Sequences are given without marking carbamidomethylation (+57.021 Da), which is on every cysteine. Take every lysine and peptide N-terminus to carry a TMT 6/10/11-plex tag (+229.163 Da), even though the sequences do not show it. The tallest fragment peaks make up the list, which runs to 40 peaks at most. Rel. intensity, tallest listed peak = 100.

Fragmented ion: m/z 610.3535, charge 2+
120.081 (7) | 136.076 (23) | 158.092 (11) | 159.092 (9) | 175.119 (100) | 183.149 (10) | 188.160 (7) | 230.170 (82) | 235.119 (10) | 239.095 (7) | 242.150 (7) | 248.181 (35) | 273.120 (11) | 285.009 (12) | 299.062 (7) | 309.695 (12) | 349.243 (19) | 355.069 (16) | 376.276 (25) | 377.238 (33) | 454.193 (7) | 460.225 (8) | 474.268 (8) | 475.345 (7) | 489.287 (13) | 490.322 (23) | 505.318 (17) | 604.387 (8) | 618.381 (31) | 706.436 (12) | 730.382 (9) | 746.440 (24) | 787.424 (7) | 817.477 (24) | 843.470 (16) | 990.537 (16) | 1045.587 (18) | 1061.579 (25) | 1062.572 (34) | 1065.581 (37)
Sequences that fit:
1) FLQQALDR 99%
Modified residues: only the fixed ones
Formula: C52[13C]4H91N14[15N]O15
Bonds covered: 6 of 7
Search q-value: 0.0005
Source protein: Zinc finger protein 148 (ZNF148, Q9UQR1)
Position in protein: 608-615
Taxon: Homo sapiens
Residues the ladder does not order: L6-D7
Fragment matches: y1 175.12, intact tag 230.17, b1 377.24, b3 618.38, b4 746.44, b5 817.48, b2 490.32, a1 349.24, b7 1045.59, y7 843.47, y1-NH3 158.09, y2-NH3 273.12, y6 730.38, y4 474.27, immonium F 120.08, LQ internal 242.15

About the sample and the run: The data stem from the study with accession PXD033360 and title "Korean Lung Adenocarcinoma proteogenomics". The sample under study is from Homo sapiens. The digesting enzyme was trypsin. Fragmentation: HCD; instrument: Q Exactive.